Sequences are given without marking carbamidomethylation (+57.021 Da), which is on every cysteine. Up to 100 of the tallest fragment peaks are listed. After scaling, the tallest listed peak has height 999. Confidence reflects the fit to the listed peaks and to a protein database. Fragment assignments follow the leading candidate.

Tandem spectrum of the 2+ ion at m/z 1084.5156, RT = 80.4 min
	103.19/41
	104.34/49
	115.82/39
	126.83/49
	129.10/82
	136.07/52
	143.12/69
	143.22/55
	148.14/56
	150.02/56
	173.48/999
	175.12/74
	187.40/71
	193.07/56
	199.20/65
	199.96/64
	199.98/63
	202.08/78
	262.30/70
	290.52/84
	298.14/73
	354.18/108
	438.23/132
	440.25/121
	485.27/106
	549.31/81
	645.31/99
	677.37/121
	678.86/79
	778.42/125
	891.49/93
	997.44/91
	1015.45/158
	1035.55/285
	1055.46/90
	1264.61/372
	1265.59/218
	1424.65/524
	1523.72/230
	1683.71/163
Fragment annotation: a2 (143.12), y1 (175.12), int SN (202.08), b4-H2O (354.18), b5 (485.27), y4 (549.31), b6 (645.31), y6 (677.37), y7 (778.42), y8 (891.49), y10 (1035.55), y13 (1264.61), y14 (1424.65), y15 (1523.72)
Leading candidate: GISNLCVCGGDGSLTGANIFR
Reliability: high, 99%
Other candidates: none close
Modifications: only the fixed ones | Error: +0.7 ppm | Intensity explained: 43% | Backbone bonds with an ion: 10 of 20 | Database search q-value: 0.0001 | Order not fixed by the main ion series: G1-L5, G9-D11, G12-S13, G16-A17, N18-F20

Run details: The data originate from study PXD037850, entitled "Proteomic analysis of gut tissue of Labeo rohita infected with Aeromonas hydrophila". organism=Labeo rohita. The peptides come from proteins digested with trypsin. The instrument in this experiment was Orbitrap Fusion; ions were fragmented by HCD.